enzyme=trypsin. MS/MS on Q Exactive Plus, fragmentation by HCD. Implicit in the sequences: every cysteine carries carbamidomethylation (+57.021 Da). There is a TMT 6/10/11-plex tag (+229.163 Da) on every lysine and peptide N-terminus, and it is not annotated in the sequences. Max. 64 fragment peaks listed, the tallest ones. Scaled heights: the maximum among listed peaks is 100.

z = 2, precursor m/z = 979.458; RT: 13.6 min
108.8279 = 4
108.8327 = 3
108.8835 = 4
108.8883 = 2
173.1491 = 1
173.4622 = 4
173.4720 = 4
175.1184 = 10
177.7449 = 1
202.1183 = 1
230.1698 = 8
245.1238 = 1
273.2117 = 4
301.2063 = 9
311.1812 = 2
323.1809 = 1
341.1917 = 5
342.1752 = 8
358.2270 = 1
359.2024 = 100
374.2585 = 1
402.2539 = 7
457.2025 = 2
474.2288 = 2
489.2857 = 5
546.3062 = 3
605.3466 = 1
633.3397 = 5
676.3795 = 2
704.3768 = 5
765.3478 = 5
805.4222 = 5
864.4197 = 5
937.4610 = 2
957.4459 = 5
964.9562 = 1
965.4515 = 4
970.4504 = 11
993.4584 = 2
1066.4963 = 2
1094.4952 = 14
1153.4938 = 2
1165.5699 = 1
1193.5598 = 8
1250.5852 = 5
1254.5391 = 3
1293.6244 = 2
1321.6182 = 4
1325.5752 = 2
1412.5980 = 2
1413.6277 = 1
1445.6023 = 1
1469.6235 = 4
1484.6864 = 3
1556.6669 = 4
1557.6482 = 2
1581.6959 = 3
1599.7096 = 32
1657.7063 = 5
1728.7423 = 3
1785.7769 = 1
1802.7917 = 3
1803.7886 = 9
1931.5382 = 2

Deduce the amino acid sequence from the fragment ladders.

Neutral mass 1956.901 Da (precursor m/z 979.458, 2+).

y ladder as read from the C-terminus, with water plus a proton (19.018) as the base:
y1 175.1184: +156.1006 = R
y3 359.2024: +184.0840 = maybe P + S; order not shown
y4 474.2288: +115.0264 = D
y ion 765.3478: +291.1190 = maybe Q + Y; order not shown
y ion 864.4197: +99.0719 = V
y ion 993.4584: +129.0387 = E
y ion 1153.4938: +160.0354 = C(+57.02)
y ion 1254.5391: +101.0453 = T
y ion 1325.5752: +71.0361 = A
y ion 1412.5980: +87.0228 = S
y ion 1469.6235: +57.0255 = G
y ion 1556.6669: +87.0434 = S
y ion 1657.7063: +101.0394 = T
End of the y ladder to MH+: 300.20 = A with the terminal +229.16

In the b series, reading runs from the N-terminus and begins at a proton (1.007):
b1 301.2063: +300.1990 = A with the terminal +229.16
b2 402.2539: +101.0476 = T
b3 489.2857: +87.0318 = S
b4 546.3062: +57.0205 = G
b5 633.3397: +87.0335 = S
b6 704.3768: +71.0371 = A
b7 805.4222: +101.0454 = T
b8 965.4515: +160.0293 = C(+57.02)
b9 1094.4952: +129.0437 = E
b10 1193.5598: +99.0646 = V
b11 1250.5852: +57.0254 = G
b12 1321.6182: +71.0330 = A
b13 1484.6864: +163.0682 = Y
b14 1599.7096: +115.0232 = D
Going from the last b ion to the whole peptide (MH+ minus water): 340.19 = a gap that this step does not resolve

What the steps support is ATSGSATCEVGAYD[184.0840 Da]R; they leave the rest open.

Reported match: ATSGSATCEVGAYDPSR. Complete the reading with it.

184.0840 Da is PS, whose residues add up to 184.085.
Its calculated mass is 1956.905 Da, and the precursor gives 1956.901.

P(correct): 0.99
Interpreted peaks:
y1: 175.1184
tag ion: 230.1698
y2-NH3: 245.1238
a1: 273.2117
b1: 301.2063
y3-H2O: 341.1917
y3-NH3: 342.1752
y3: 359.2024
a2: 374.2585
b2: 402.2539
y4-NH3: 457.2025
y4: 474.2288
b3: 489.2857
b4: 546.3062
a5: 605.3466
b5: 633.3397
a6: 676.3795
b6: 704.3768
y7: 765.3478
b7: 805.4222
y8: 864.4197
a8: 937.4610
b8: 965.4515
parent-H2O(2+): 970.4504
y9: 993.4584
a9: 1066.4963
b9: 1094.4952
y10: 1153.4938
a10: 1165.5699
b10: 1193.5598
b11: 1250.5852
y11: 1254.5391
a12: 1293.6244
b12: 1321.6182
y12: 1325.5752
y13: 1412.5980
y14: 1469.6235
b13: 1484.6864
y15: 1556.6669
b14-H2O: 1581.6959
b14: 1599.7096
y16: 1657.7063